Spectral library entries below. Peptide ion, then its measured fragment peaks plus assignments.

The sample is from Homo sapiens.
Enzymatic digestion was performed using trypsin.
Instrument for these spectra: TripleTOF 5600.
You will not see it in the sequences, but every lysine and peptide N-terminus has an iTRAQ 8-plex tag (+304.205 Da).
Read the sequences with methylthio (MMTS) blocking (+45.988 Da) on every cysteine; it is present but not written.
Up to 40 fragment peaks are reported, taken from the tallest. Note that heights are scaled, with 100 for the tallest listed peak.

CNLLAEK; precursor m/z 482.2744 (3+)
129.103 3
131.072 5
141.101 4
143.103 10
145.107 10
147.110 7
149.036 5
153.107 4
159.089 3
161.113 4
175.120 4
201.182 27
203.184 7
215.121 5
219.190 16
221.198 4
223.202 4
258.146 4
305.209 10 cleaved tag
362.230 8
374.232 13 y4-17(2+)
376.250 5
418.301 4
420.237 4
447.317 3
451.313 40 y1
454.212 11 b1
475.311 9
488.283 4
540.259 10 a2
562.343 4 y2-18
567.247 3
568.243 100 b2
580.352 17 y2
588.401 4
615.372 4
651.393 24 y3
653.339 20 a3
681.332 63 b3
794.424 5 b4
Conf.: 0.99

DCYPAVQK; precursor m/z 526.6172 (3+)
136.075 71 immonium Y
139.088 13
141.100 33 internal PA-28
143.105 14
145.103 23
147.109 29
149.116 10
158.093 9
159.102 14
169.096 25 internal PA
201.182 53
203.182 29
205.187 11
219.192 27
221.193 18
281.183 9
305.212 13 cleaved tag
343.177 11
344.167 12
374.239 11
392.241 9 a1
418.297 12
419.241 11
420.237 80 b1
451.317 87 y1
489.255 31
505.330 11
541.235 14 a2
548.367 18
561.362 22 y2-18
562.347 45 y2-17
569.230 63 b2
576.357 10
579.373 29 y2
652.318 17
678.437 15 y3
704.312 23
732.296 100 b3
747.430 17
900.400 31
Conf.: 0.99

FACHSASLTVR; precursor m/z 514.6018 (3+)
110.074 100 immonium H
130.071 15
136.078 28
139.088 13
141.098 34
143.103 43
145.108 41
147.109 23
153.111 23
157.096 16
158.094 25 y1-17
159.103 17
161.111 13
162.098 14
163.110 17
175.120 47 y1
185.090 16
201.123 16
201.185 71
203.186 33
205.193 22
219.195 48
221.196 12
305.212 27 cleaved tag
418.296 13
433.275 25
440.281 37
441.258 17
451.316 57
452.280 60 b1
477.293 12
523.312 36 b2
575.344 30 y5
592.339 29
618.381 24
644.321 17 a3
646.391 27 y6
672.318 30 b3
733.415 65 y7
1027.562 23
Conf.: 0.99